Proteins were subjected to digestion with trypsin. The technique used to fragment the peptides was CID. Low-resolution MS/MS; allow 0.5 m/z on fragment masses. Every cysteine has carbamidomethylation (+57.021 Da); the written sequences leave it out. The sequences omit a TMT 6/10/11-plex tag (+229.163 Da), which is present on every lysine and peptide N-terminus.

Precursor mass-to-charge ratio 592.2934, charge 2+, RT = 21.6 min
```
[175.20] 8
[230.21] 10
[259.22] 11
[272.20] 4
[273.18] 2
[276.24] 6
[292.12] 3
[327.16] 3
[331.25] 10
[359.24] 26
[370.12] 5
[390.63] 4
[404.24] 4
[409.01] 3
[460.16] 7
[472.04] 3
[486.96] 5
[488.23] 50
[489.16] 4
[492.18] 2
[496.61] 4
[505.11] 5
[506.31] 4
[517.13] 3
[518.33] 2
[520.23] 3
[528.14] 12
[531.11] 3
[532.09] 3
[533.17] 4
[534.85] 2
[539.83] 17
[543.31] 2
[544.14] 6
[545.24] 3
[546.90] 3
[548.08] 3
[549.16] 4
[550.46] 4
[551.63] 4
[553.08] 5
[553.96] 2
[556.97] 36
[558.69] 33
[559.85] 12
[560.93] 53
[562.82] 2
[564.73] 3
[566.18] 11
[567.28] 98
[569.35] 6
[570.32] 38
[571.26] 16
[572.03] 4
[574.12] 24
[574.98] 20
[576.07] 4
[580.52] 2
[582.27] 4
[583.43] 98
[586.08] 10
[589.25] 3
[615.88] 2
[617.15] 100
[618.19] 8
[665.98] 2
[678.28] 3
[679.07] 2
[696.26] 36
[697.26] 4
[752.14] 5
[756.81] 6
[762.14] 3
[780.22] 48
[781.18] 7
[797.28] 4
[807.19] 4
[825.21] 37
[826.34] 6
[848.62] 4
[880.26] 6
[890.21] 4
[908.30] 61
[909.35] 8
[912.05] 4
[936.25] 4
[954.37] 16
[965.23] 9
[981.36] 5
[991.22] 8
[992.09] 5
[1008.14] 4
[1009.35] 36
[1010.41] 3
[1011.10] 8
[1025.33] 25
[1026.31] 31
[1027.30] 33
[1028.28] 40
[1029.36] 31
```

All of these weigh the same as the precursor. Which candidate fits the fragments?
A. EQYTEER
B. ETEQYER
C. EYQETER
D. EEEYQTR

Answer: D

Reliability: very strong, 99%
Peak assignments: 331.25 a1; 359.24 b1; 460.16 a2; 488.23 b2; 489.16 b2 13C; 549.16 y4-H2O; 567.28 y4; 583.43 precursor-H2O 2+; 589.25 a3; 617.15 b3; 618.19 b3 13C; 678.28 y5-H2O; 696.26 y5; 697.26 y5 13C; 780.22 b4; 781.18 b4 13C; 825.21 y6; 826.34 y6 13C; 890.21 b5-H2O; 908.30 b5; 909.35 b5 13C; 1009.35 b6; 1010.41 b6 13C